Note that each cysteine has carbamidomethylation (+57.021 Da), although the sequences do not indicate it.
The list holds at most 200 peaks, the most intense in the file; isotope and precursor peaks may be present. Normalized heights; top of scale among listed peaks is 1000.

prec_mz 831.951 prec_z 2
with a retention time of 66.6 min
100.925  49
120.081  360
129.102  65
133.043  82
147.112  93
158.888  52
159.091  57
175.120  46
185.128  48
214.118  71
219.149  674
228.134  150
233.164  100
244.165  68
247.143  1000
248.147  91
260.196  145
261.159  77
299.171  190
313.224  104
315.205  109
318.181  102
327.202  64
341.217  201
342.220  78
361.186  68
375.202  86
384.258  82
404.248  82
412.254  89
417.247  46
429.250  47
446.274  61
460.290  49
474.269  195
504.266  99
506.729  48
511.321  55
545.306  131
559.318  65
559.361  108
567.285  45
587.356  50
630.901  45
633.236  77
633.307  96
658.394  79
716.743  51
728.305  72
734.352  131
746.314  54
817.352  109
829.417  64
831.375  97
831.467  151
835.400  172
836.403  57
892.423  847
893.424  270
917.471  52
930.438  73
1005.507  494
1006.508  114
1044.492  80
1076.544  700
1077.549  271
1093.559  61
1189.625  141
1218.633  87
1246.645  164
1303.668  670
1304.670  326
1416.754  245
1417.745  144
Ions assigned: y1 +K 147.112 | y2 +I 260.196 | y4 +ED 504.266 | y5 +E 633.307 | y6 +T 734.352 | y7 +T 835.400 | y8 +G 892.423 | y9 +I 1005.507 | y10 +A 1076.544 | y11 +I 1189.625 | y12 +G 1246.645 | y13 +G 1303.668 | y14 +I 1416.754 | b2 +VF 247.143 | b4 +IG 417.247 | b5 +G 474.269 | b6 +I 587.356 | b7 +A 658.394 | y1-18 129.102 | a2 219.149 | a5 446.274 | a6 559.361 | internal IA 185.128 | internal IGG 228.134 | internal FI-28 233.164 | internal FI 261.159 | internal GGIA 299.171 | internal FIG 318.181 | internal IGGI 341.217 | internal FIGG 375.202 | F immonium 120.081 | b2 13C 248.147 | internal IGGI 13C 342.220 | y7 13C 836.403 | y8 13C 893.424 | y9 13C 1006.508 | y10 13C 1077.549 | y13 13C 1304.670 | y14 13C 1417.745
Proposed peptide: VFIGGIAIGTTEEDIK 0.99
Modifications: none | Calculated mass: 1661.8876 Da | Bond coverage: 13 of 15 | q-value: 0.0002 | Protein: Heterogeneous nuclear ribonucleoproteins A2/B1-like (LOC116286583, A0A6P8H0W0) | Residues: 113-128 | Neutral mass: 1661.887 Da

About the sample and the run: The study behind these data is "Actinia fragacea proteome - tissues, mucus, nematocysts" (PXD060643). The sample was prepared from Actinia fragacea. The enzyme used for digestion was trypsin. Analysis was carried out on Q Exactive HF.